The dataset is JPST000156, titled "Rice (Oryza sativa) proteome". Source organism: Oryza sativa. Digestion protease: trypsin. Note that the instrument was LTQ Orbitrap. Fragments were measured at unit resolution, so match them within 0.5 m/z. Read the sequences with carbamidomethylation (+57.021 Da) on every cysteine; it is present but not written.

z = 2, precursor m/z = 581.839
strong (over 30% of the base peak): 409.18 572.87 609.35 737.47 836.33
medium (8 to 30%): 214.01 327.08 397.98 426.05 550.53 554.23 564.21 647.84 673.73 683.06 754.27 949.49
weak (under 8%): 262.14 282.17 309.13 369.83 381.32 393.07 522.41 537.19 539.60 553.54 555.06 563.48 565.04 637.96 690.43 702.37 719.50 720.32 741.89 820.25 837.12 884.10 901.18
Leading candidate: VNLVQSLFSR
Assignment confidence: 99%
Competing matches: none found
Modifications: none; Molecular formula: C52H87N15O15; Backbone bonds with an ion: 7 of 9; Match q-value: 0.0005; Organism: Oryza sativa; Observed mass: 1161.663 Da; Order not shown by the fragments: V1-N2, S9-R10
Interpreted peaks:
262.14,y2
409.18,y3
522.41,y4
609.35,y5
737.47,y6
836.33,y7
949.49,y8
214.01,b2
327.08,b3
426.05,b4
554.23,b5
754.27,b7
309.13,b3-18
537.19,b5-17
572.87,precursor-18^2
555.06,b5 M+1